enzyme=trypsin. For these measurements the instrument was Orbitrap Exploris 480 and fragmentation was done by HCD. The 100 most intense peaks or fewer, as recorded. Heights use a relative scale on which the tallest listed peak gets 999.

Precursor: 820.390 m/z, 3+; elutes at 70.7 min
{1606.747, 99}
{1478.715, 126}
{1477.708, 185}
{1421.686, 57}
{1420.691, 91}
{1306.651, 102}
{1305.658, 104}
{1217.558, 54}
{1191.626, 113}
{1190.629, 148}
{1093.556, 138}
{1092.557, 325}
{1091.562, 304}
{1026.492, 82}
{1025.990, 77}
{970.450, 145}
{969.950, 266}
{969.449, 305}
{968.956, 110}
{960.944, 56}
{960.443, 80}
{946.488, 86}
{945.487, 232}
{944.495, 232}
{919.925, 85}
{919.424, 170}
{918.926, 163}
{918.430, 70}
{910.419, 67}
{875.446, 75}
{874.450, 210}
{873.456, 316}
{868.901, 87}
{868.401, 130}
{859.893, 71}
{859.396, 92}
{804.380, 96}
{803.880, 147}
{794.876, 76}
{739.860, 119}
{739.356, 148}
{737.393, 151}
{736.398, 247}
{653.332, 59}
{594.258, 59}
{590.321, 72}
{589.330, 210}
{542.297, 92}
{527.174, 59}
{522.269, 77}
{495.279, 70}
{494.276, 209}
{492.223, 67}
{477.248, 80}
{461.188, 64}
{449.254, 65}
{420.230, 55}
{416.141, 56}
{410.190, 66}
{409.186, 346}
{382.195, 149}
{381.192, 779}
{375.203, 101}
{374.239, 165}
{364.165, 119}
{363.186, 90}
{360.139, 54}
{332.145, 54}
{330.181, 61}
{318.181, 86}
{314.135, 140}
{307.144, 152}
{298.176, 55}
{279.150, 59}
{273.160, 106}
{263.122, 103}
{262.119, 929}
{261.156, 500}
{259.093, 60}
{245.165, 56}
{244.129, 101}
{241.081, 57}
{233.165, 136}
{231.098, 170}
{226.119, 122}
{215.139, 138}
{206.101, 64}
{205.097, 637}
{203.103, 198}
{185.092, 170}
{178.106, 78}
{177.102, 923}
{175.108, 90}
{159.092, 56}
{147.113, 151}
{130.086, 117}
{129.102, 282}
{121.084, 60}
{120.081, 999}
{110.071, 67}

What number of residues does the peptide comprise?
22 residues long.

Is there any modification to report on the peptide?
Yes, the following: deamidation on N11.

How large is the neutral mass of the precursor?
2458.148 Da. Working: subtract the proton mass 1.00728 from the m/z, then multiply by 3.

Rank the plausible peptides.
1. GFGFITTEEGN(+0.98)DVFAHFSQINK (confident, 99%)

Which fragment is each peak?
120.081 Imm-F, 262.119 b3, 177.102 a2, 381.192 a4, 205.097 b2, 261.156 y2, 409.186 b4, 1092.557 y9 iso1, 873.456 y7, 969.449 y17(2+), 1091.562 y9, 129.102 y1-H2O, 969.950 y17(2+) iso1, 736.398 y6, 944.495 y8, 589.330 y5, 494.276 a5, 203.103 internal TT, 1477.708 y13, 919.424 y16(2+) iso1, 185.092 internal TT-H2O, 231.098 internal TE, 374.239 y3, 918.926 y16(2+), 147.113 y1, 382.195 a4 iso1, 739.356 y13(2+), 1190.629 y10, 803.880 y14(2+), 970.450 y17(2+) iso2, 314.135 internal TTE-H2O, 1093.556 y9 iso2, 215.139 internal IT, 868.401 y15(2+), 1478.715 y13 iso1, 739.860 y13(2+) iso1, 130.086 y1-NH3, 1191.626 y10 iso1, 1305.658 y11, 263.122 b3 iso1, 1306.651 y11 iso1, 244.129 y2-NH3, 1606.747 y14, 804.380 y14(2+) iso1, 859.396 y15-H2O(2+), 1420.691 y12, 175.108 internal TT-CO, 868.901 y15(2+) iso1, 318.181 internal GFI, 919.925 y16(2+) iso2, 1026.492 y18(2+) iso1, 960.443 y17-H2O(2+), 178.106 a2 iso1, 522.269 b5, 1025.990 y18(2+), 794.876 y14-H2O(2+), 859.893 y15-H2O(2+) iso1, 495.279 a5 iso1, 910.419 y16-NH3(2+), 110.071 Imm-H, 410.190 b4 iso1, 206.101 b2 iso1, 461.188 internal TTEE, 259.093 internal EE, 121.084 Imm-F iso1, 653.332 y11(2+), 241.081 internal EE-H2O, 1421.686 y12 iso1, 960.944 y17-H2O(2+) iso1, 360.139 internal TEE, 332.145 internal TTE

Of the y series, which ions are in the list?
y1, y2, y3, y5, y6, y7, y8, y9, y10, y11, y12, y13, y14, y15, y16, y17 and y18.

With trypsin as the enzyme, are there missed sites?
Missed sites: 0.

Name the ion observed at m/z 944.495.
The peak at m/z 944.495 belongs to y8, i.e. the last 8 residues (AHFSQINK), charge 1+.